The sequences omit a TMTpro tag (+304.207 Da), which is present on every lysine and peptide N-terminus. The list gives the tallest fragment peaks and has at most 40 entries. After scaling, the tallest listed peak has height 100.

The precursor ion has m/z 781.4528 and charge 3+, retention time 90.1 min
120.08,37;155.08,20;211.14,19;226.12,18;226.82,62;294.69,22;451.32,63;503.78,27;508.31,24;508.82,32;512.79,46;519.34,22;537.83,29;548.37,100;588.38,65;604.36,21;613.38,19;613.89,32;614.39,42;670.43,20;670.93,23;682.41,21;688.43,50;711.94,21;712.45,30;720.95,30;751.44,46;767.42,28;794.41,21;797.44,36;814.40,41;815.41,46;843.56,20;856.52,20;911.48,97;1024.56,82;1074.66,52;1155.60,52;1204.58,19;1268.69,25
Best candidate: TLYDNLMLPLLYHK
Confidence in the match: 0.99
Modifications: only the fixed ones
Monoisotopic mass: 2341.3365 Da
Intensity explained: 43%
Cleavages seen: 10 of 13
Protein: ABC transporter ATP-binding protein (Bd1769, Q6MM73)
Residues: 99-112
Order not shown by the fragments: T1-L2, P9-L11
Assigned peaks: LP internal = 211.14, y2^2 = 294.69, y1 = 451.32, b2 = 519.34, y6^2 = 537.83, y2 = 588.38, b3 = 682.41, y3 = 751.44, b4 = 797.44, b5 = 911.48, b6 = 1024.56, y6 = 1074.66, b7 = 1155.60, b8 = 1268.69

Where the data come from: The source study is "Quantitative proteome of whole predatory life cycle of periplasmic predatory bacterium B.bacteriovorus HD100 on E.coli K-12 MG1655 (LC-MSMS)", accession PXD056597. The sample material stems from Bdellovibrio bacteriovorus HD100. The sample: strain: HD100 and K-12 MG1655; material: cell pellet; genotype: wild type; medium: Ca/HEPES buffer. The protease used was trypsin. What were the spectra measured on? Orbitrap Fusion Lumos.